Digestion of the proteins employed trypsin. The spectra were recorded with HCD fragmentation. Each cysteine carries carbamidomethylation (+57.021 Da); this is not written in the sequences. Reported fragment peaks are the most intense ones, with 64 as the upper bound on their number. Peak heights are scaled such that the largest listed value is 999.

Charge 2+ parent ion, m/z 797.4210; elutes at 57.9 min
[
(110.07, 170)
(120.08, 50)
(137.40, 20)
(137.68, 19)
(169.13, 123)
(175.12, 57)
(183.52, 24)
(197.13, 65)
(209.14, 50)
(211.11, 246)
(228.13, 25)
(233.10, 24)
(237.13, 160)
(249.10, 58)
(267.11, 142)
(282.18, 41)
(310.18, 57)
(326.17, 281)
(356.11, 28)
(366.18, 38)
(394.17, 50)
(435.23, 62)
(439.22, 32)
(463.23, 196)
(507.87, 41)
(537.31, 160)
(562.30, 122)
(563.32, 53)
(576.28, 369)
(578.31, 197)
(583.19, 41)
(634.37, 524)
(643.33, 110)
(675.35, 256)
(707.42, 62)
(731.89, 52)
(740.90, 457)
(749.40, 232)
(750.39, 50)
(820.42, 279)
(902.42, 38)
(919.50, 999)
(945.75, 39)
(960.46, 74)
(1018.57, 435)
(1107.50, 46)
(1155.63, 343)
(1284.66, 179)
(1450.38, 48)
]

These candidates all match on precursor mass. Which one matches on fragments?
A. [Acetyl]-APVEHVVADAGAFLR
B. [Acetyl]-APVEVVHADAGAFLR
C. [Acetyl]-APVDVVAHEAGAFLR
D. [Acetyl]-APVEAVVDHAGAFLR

Choose A, [Acetyl]-APVEHVVADAGAFLR.

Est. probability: 0.99
Labelled peaks: {"175.12": "y1+", "563.32": "y5+", "634.37": "y6+", "749.40": "y7+", "820.42": "y8+", "919.50": "y9+", "1018.57": "y10+", "1155.63": "y11+", "578.31": "y11++", "1284.66": "y12+", "740.90": "y14++", "211.11": "b2+", "310.18": "b3+", "439.22": "b4+", "576.28": "b5+", "675.35": "b6+", "960.46": "b9+", "731.89": "y14-H2O++", "282.18": "a3+", "169.13": "internal PV-CO", "197.13": "internal PV", "209.14": "internal HV-CO", "237.13": "internal HV", "249.10": "internal EH-H2O", "267.11": "internal EH", "326.17": "internal PVE", "366.18": "internal VEH", "463.23": "internal PVEH", "562.30": "internal PVEHV", "110.07": "H immonium", "120.08": "F immonium"}